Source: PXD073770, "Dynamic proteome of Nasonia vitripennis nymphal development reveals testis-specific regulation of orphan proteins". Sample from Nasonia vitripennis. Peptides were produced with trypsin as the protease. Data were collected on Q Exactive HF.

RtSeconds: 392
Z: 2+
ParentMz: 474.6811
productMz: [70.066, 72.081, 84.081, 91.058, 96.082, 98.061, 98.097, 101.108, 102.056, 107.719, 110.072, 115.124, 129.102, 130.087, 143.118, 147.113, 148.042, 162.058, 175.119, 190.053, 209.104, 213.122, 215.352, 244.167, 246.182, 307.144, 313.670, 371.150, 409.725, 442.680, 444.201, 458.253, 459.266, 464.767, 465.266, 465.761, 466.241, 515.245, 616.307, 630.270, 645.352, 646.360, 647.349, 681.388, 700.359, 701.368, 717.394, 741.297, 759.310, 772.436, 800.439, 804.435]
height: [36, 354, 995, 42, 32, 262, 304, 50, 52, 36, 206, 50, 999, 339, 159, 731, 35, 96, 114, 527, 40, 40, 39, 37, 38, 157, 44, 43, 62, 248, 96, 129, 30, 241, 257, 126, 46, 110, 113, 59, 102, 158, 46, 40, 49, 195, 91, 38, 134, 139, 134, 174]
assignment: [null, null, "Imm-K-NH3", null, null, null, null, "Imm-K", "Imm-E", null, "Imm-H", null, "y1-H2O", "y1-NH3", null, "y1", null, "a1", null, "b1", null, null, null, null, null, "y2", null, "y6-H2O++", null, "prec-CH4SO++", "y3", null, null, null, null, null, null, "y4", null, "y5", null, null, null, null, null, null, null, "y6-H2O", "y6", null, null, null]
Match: [Acetyl]-M[Oxidation]EDAHC[Carbamidomethyl]K (confidence 99%)
PTMs: acetylation on the N-terminus, oxidation on M1 and carbamidomethylation on C6 | Elemental formula: C36H57N11O15S2 | Calculated mass: 947.3477 Da | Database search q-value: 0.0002 | Protein's organism: Nasonia vitripennis